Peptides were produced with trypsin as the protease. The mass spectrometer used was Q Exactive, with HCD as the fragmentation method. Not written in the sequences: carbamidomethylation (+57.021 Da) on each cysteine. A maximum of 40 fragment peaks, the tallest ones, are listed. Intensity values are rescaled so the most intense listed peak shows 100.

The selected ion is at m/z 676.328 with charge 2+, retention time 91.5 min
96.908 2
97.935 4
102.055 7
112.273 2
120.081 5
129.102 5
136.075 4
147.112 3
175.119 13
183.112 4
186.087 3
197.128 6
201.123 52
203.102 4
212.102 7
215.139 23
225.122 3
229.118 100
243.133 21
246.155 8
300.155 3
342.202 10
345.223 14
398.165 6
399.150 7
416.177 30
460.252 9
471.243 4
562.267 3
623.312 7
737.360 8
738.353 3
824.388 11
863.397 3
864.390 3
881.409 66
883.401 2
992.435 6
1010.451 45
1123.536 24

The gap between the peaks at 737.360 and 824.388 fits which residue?
They sit 87.028 apart, and that matches serine (S) (residue mass 87.032).

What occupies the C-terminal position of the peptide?
Arginine, written R.

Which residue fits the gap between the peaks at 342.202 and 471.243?
The gap equals 129.041 and corresponds to glutamate (E), which has a residue mass of 129.043.

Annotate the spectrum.
102.055 immonium E, 136.075 immonium Y, 175.119 y1, 201.123 a2, 215.139 internal Q[Deamidated]I-CO, 229.118 b2, 243.133 internal Q[Deamidated]I, 246.155 y2, 300.155 internal IEG, 342.202 b3, 345.223 y3, 460.252 y4, 471.243 b4, 562.267 y10^2, 623.312 y5, 737.360 y6, 824.388 y7, 863.397 y8-H2O, 864.390 y8-NH3, 881.409 y8, 992.435 y9-H2O, 1010.451 y9, 1123.536 y10

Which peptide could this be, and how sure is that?
- VQ[Deamidated]IEGSNYDVAR	confident, 98%

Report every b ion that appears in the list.
b2, b3 and b4.

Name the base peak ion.
m/z 229.118 is b2: the first 2 residues (VQ), charge 1+.